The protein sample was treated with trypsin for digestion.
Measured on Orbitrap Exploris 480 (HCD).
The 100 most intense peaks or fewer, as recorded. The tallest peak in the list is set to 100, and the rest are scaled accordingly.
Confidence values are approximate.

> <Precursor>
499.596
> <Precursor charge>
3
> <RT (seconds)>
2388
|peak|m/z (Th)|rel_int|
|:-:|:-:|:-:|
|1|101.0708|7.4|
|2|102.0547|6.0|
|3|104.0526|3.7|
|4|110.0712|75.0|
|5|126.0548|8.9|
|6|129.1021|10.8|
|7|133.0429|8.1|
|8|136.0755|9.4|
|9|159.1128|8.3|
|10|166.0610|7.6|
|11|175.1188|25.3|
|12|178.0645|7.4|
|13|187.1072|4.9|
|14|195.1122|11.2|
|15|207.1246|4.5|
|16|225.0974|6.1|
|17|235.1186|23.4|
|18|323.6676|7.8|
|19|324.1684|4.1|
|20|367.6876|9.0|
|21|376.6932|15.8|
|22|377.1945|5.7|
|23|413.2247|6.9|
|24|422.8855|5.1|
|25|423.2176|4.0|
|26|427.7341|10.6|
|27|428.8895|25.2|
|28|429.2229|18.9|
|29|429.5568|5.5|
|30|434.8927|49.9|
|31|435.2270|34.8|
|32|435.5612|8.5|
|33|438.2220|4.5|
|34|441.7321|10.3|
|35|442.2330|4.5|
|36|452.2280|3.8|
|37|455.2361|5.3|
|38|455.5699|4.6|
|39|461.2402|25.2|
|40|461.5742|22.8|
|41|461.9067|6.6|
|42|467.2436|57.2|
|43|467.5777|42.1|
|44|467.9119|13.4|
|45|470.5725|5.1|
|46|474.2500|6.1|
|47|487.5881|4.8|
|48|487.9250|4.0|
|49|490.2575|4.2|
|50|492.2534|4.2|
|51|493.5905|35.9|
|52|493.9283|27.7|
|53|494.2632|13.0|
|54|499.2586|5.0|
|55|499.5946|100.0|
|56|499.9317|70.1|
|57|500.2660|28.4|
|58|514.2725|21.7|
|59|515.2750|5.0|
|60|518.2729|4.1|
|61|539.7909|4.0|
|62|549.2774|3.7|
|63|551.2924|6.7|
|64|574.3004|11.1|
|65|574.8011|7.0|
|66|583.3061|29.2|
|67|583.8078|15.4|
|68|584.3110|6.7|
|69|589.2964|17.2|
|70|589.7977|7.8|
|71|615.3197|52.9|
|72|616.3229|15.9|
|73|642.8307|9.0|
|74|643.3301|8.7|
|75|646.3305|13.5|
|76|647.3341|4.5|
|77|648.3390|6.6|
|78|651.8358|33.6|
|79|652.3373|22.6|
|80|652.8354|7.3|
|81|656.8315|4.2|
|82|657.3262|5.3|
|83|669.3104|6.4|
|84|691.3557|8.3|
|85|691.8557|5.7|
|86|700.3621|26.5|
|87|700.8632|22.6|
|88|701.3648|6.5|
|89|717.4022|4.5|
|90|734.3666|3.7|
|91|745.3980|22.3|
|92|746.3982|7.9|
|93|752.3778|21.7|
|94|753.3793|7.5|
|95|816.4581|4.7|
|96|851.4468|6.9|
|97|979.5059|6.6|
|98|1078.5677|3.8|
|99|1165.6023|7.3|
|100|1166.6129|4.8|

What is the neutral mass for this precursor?
In daltons, 1495.766, from (m/z − 1.00728) × 3.

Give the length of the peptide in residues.
13 amino acid residues.

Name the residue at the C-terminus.
Arginine (R).

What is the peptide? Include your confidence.
PPHSVQVHTTTHR
How sure: near certain, 99%

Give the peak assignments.
499.5946 parent+++; 110.0712 Imm-H; 499.9317 parent+++ isotope; 467.2436 y12+++; 615.3197 y5; 434.8927 y11+++; 467.5777 y12+++ isotope; 493.5905 parent-H2O+++; 435.2270 y11+++ isotope; 651.8358 y11++; 583.3061 y10++; 500.2660 parent+++ 2nd isotope; 493.9283 parent-H2O+++ isotope; 700.3621 y12++; 175.1188 y1; 235.1186 int. PH; 700.8632 y12++ isotope; 652.3373 y11++ isotope; 745.3980 b7; 514.2725 y4; 752.3778 y6; 616.3229 y5 isotope; 376.6932 y6++; 583.8078 y10++ isotope; 646.3305 b6; 467.9119 y12+++ 2nd isotope; 494.2632 parent-H2O+++ 2nd isotope; 195.1122 b2; 574.3004 y10-H2O++; 441.7321 b8++; 367.6876 y6-H2O++; 642.8307 y11-H2O++; 643.3301 y11-H2O++ isotope; 435.5612 y11+++ 2nd isotope; 159.1128 int. SV-CO; 691.3557 y12-H2O++; 746.3982 b7 isotope; 323.6676 b6++; 753.3793 y6 isotope; 101.0708 Imm-Q; 652.8354 y11++ 2nd isotope; 1165.6023 y10; 574.8011 y10-H2O++ isotope; 851.4468 y7; 413.2247 y3; 584.3110 y10++ 2nd isotope; 979.5059 y8; 701.3648 y12++ 2nd isotope; 225.0974 int. HS; 691.8557 y12-H2O++ isotope; 377.1945 y6++ isotope; 515.2750 y4 isotope; 187.1072 int. SV; 1166.6129 y10 isotope; 647.3341 b6 isotope; 207.1246 int. PH-CO; 717.4022 a7; 442.2330 b8++ isotope; 490.2575 y8++; 492.2534 b9++; 518.2729 b5; 324.1684 int. HSV; 539.7909 y9++; 1078.5677 y9; 452.2280 int. HSVQ; 549.2774 int. PHSVQ; 734.3666 y6-H2O